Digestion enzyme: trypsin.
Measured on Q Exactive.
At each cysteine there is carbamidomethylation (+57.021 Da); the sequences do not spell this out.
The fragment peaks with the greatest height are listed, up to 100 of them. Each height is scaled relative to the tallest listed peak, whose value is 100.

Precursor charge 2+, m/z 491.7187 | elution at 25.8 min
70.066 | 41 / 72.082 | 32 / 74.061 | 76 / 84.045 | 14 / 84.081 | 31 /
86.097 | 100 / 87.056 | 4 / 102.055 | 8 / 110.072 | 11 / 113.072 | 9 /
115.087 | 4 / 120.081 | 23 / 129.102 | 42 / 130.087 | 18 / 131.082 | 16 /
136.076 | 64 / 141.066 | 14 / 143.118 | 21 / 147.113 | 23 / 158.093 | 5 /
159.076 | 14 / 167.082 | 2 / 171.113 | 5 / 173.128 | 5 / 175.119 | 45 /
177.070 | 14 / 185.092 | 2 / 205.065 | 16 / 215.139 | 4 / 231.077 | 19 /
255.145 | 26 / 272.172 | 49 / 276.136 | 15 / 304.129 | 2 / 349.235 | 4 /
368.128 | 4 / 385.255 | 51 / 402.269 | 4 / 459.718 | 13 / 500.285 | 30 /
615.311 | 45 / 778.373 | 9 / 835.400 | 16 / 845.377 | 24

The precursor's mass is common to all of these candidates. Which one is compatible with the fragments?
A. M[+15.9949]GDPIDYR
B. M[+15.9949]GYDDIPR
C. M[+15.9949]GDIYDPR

B
b and y ions matched in the spectrum: 4 for A, 9 for B and 5 for C.

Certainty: 0.99
Interpreted peaks:
70.066  imm. P
86.097  imm. L/I
136.076  imm. Y
141.066  b2-CH4SO
158.093  y1-NH3
175.119  y1
177.070  a2
205.065  b2
255.145  y2-NH3
272.172  y2
304.129  b3-CH4SO
368.128  b3
385.255  y3
459.718  prec-CH4SO++
500.285  y4
615.311  y5
778.373  y6
835.400  y7